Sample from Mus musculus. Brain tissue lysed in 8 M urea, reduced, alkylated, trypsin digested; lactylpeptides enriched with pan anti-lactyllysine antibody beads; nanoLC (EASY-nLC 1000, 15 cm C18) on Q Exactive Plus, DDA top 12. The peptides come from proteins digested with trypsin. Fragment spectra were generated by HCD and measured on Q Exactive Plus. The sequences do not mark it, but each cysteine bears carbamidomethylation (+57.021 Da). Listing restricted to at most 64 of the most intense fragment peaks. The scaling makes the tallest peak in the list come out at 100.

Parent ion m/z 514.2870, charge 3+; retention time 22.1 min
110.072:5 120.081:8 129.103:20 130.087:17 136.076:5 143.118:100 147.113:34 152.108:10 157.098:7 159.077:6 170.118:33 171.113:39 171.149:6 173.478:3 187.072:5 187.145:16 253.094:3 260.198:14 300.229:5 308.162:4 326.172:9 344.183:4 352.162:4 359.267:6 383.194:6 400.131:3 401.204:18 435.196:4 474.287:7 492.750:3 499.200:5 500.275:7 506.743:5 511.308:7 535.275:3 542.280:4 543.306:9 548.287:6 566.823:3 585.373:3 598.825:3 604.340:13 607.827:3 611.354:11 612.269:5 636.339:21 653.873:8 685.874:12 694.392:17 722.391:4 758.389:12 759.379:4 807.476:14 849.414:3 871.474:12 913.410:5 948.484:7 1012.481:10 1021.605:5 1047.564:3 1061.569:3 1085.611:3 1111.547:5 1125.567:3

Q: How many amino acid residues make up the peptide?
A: Peptide length = 13 residues.

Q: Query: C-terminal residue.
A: K (lysine).

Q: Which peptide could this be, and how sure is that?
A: AVVGEK[+86.0368]IM[+15.9949]HDVIK 90%

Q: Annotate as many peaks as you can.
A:
m/z 147.11: y1
m/z 260.20: y2
m/z 359.27: y3
m/z 611.35: y5
m/z 758.39: y6
m/z 871.47: y7
m/z 1085.61: y8
m/z 543.31: y8 2+
m/z 607.83: y9 2+
m/z 636.34: y10 2+
m/z 685.87: y11 2+
m/z 171.11: b2
m/z 129.10: y1-H2O
m/z 130.09: y1-NH3
m/z 694.39: y6-CH4SO
m/z 807.48: y7-CH4SO
m/z 1021.61: y8-CH4SO
m/z 511.31: y8-CH4SO 2+
m/z 598.83: y9-H2O 2+
m/z 604.34: y10-CH4SO 2+
m/z 653.87: y11-CH4SO 2+
m/z 143.12: a2
m/z 157.10: int. VG
m/z 159.08: int. GE-CO
m/z 187.07: int. GE
m/z 253.09: int. HD
m/z 326.17: int. EK[+86.0368]-H2O
m/z 344.18: int. EK[+86.0368]
m/z 352.16: int. HDV
m/z 383.19: int. GEK[+86.0368]-H2O
m/z 400.13: int. M[+15.9949]HD
m/z 401.20: int. GEK[+86.0368]
m/z 499.20: int. M[+15.9949]HDV
m/z 500.28: int. VGEK[+86.0368]
m/z 110.07: imm. H

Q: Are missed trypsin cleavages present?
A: No, none.